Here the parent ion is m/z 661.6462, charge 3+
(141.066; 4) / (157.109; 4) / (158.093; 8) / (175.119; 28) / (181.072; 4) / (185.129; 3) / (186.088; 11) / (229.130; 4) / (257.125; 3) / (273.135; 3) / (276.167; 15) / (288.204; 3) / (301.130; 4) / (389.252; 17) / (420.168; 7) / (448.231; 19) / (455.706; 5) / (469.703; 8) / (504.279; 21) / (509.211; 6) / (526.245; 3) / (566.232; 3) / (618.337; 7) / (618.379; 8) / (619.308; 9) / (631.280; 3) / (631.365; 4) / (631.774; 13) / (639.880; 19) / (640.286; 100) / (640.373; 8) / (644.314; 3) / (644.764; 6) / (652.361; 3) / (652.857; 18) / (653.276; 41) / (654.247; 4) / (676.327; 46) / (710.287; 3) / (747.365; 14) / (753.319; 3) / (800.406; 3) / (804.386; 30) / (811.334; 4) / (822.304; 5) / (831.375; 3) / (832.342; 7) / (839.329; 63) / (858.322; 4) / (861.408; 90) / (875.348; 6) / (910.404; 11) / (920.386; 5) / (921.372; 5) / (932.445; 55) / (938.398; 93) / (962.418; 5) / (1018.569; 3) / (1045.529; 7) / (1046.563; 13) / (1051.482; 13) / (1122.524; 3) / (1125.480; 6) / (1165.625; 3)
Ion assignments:
mz,ion
175.119,y1 +R
288.204,y2 +I
389.252,y3 +T
504.279,y4 +D
619.308,y5 +D
676.327,y6 +G
747.365,y7 +A
804.386,y8 +G
861.408,y9 +G
932.445,y10 +A
1045.529,y11 +I
186.088,b2 +NA
257.125,b3 +A
509.211,b5 +DH
566.232,b6 +G
710.287,b8 +SG
839.329,b9 +E
420.168,b9^2+
938.398,b10 +V
469.703,b10^2+
1051.482,b11 +I
526.245,b11^2+
1122.524,b12 +A
157.109,y1-H2O
822.304,b9-NH3
920.386,b10-H2O
921.372,b10-NH3
158.093,a2
229.130,a3
811.334,a9
910.404,a10
185.129,int. IA
Suggested sequence: NAADHGSGEVIAGGAGDDTIR [0.99]
Modified residues: none | Chemical formula: C79H127N27O33 | Calculated monoisotopic mass: 1981.9090 Da | Explained intensity: 63% | Bond coverage: 17 of 20 | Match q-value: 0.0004 | Taxon: Candidatus Nitrospira | Measured neutral mass: 1981.917 Da

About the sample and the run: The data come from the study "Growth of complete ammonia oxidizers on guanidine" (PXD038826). This sample is of Candidatus Nitrospira inopinata origin. The digesting enzyme was trypsin. Measured on Q Exactive HF (HCD).